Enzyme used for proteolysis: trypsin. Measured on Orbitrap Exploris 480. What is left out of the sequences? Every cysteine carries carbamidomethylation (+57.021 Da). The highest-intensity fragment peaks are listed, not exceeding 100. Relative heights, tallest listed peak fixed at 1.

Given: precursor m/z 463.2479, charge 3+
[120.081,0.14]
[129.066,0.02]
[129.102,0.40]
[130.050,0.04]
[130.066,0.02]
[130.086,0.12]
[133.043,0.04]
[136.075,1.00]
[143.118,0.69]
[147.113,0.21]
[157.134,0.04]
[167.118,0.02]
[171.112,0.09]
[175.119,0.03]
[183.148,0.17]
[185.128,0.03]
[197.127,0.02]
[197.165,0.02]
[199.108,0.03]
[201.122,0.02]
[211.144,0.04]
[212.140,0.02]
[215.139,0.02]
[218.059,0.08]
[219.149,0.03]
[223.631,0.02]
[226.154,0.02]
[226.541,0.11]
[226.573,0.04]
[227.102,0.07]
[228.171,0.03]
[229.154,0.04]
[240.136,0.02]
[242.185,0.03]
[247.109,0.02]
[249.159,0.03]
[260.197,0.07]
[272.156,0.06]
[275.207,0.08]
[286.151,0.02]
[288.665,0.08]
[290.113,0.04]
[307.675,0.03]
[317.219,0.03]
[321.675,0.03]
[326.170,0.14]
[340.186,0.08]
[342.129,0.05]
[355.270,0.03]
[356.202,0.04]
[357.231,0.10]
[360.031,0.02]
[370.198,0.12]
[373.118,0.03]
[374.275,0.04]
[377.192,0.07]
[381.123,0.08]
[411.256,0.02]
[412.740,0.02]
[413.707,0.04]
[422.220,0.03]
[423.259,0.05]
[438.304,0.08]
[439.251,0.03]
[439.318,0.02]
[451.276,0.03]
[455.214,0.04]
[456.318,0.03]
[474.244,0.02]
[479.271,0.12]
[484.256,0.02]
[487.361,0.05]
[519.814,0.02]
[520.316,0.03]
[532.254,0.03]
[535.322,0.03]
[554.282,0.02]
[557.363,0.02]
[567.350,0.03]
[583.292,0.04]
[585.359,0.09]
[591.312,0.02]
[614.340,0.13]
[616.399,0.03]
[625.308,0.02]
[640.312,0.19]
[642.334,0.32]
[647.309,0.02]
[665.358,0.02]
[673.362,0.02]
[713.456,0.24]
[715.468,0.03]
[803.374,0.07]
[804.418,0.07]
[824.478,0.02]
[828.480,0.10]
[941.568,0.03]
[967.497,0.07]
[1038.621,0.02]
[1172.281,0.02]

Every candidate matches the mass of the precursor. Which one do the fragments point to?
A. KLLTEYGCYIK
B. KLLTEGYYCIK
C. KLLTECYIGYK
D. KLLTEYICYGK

Selected: A, KLLTEYGCYIK. The b and y ion matches total 10 for A, 8 for B, 6 for C and 7 for D.

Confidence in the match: 99%
Fragment assignments:
- y1-H2O, 129.102
- y1-NH3, 130.086
- imm(C(cam)), 133.043
- imm(Y), 136.075
- y1, 147.113
- b2, 242.185
- y2, 260.197
- b3, 355.270
- YGC internal, 381.123
- y3, 423.259
- b4-H2O, 438.304
- b4, 456.318
- a5, 557.363
- b5-H2O, 567.350
- y4, 583.292
- b5, 585.359
- y5, 640.312
- y6, 803.374